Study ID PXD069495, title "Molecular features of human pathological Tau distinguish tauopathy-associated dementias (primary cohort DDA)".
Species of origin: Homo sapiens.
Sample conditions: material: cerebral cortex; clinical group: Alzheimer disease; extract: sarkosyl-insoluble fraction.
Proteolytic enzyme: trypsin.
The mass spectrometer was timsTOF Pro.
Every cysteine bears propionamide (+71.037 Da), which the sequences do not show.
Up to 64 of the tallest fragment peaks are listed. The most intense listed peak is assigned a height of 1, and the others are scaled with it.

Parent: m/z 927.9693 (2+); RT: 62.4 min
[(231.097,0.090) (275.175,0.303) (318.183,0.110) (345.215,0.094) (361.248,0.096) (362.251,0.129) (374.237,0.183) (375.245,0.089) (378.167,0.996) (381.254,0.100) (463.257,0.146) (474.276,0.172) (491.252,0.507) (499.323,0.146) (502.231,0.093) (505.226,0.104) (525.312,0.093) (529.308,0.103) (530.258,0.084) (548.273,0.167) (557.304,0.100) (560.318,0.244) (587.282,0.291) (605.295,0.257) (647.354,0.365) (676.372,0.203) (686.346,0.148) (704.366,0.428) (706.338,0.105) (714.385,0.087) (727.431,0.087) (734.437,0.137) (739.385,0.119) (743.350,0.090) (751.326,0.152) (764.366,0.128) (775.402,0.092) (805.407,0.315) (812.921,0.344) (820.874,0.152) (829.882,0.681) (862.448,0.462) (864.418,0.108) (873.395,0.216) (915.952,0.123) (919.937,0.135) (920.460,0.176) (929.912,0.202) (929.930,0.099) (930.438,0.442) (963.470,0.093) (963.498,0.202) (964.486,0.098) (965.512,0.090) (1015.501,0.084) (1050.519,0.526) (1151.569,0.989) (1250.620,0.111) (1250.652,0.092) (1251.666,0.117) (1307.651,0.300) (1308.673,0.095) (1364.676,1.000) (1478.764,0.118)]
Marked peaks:
275.175: y2 +QK
374.237: y3 +V
560.318: y4 +W
647.354: y5 +S
775.402: y6 +Q
862.448: y7 +S
963.498: y8 +T
1050.519: y9 +S
1151.569: y10 +T
1250.652: y11 +V
1307.651: y12 +G
1364.676: y13 +G
739.385: y14²⁺ +I
812.921: y15²⁺ +F
231.097: b2 +TE
378.167: b3 +F
491.252: b4 +I
548.273: b5 +G
605.295: b6 +G
704.366: b7 +V
805.407: b8 +T
530.258: b5-H2O
587.282: b6-H2O
686.346: b7-H2O
463.257: a4
676.372: a7
318.183: internal FIG
1251.666: y11 iso1
Best candidate: TEFIGGVTSTSQSWVQK
Estimated confidence: 99%
Other candidates: nothing close
Calculated mass: 1853.9159 Da; Matched intensity: 64%; Bond coverage: 14 of 16; Termini: one end was not made by the enzyme; Order not fixed by the main ion series: T1-E2, Q16-K17